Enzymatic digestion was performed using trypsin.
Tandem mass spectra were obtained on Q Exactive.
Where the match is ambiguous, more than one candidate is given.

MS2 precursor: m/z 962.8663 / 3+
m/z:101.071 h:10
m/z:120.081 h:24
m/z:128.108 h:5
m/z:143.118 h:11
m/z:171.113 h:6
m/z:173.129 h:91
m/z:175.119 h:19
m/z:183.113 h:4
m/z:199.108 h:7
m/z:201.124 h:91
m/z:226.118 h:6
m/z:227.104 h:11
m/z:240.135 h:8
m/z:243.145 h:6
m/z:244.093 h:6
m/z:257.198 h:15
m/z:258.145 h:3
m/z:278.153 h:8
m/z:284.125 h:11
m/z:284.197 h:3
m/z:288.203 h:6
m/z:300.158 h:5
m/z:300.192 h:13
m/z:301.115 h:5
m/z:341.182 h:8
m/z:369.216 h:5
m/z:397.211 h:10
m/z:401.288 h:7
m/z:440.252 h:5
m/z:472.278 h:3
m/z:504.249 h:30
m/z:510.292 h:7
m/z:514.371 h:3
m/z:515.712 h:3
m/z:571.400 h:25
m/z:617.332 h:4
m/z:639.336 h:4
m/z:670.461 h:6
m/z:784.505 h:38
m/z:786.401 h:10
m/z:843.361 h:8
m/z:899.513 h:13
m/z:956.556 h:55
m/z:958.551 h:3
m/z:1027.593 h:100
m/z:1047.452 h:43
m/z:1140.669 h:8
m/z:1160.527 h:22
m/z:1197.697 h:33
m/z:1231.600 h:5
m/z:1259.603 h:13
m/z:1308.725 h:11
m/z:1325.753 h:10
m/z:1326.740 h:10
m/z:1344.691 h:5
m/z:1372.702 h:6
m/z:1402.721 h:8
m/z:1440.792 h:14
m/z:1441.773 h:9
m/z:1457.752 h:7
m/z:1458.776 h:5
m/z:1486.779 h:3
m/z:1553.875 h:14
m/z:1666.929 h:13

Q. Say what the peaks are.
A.
m/z 175.119: y1
m/z 288.203: y2
m/z 401.288: y3
m/z 514.371: y4
m/z 571.400: y5
m/z 670.461: y6
m/z 784.505: y7
m/z 956.556: y9
m/z 1027.593: y10
m/z 1140.669: y11
m/z 1197.697: y12
m/z 1325.753: y13
m/z 1440.792: y14
m/z 1553.875: y15
m/z 201.124: b2
m/z 300.192: b3
m/z 1308.725: y13-NH3
m/z 183.113: b2-H2O
m/z 440.252: b5-H2O
m/z 173.129: a2
m/z 143.118: int. GI-CO
m/z 171.113: int. GI
m/z 240.135: int. VTG-H2O
m/z 243.145: int. NK
m/z 244.093: int. DQ
m/z 258.145: int. VTG
m/z 284.197: int. GLL
m/z 300.158: int. GIE
m/z 301.115: int. DQG
m/z 101.071: Q immonium
m/z 120.081: F immonium

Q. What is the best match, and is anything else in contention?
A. TVVTGIEMFNKLLDQGIAGDNVGLLLR (99%)
Probable second peptide in the scan: RAENEENFGIVLIPEGLIEFIPEMK, charge 3, m/z 963.17; its peaks: y2 278.153, y4 504.249, y5 617.332, b7 843.361, b9 1047.452, b10 1160.527, b11 1259.603, y12 1402.721